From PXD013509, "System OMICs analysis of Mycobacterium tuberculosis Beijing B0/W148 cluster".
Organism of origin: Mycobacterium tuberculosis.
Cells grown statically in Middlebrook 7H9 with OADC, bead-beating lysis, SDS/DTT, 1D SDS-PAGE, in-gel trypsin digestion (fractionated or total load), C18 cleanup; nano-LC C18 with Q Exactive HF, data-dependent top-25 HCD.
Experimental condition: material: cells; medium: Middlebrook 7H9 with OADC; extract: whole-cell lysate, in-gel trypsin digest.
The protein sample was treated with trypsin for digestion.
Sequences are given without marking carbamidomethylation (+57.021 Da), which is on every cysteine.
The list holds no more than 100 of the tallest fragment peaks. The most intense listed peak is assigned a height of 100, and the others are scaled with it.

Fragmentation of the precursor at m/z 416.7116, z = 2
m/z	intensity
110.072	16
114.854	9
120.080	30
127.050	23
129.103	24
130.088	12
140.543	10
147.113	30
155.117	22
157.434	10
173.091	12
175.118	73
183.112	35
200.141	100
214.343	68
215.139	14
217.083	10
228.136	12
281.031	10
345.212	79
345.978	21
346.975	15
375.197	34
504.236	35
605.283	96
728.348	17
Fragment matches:
175.118,y1
200.141,a2
215.139,internal LT
228.136,b2
375.197,y3
504.236,y4
605.283,y5
First choice: NLTEAER [95%]
PTMs: none
Elemental formula: C33H57N11O14
Calculated monoisotopic mass: 831.4086 Da
Error: +0.0 ppm
Matched intensity: 44%
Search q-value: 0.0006
Organism: Mycobacterium tuberculosis
Observed mass: 831.409 Da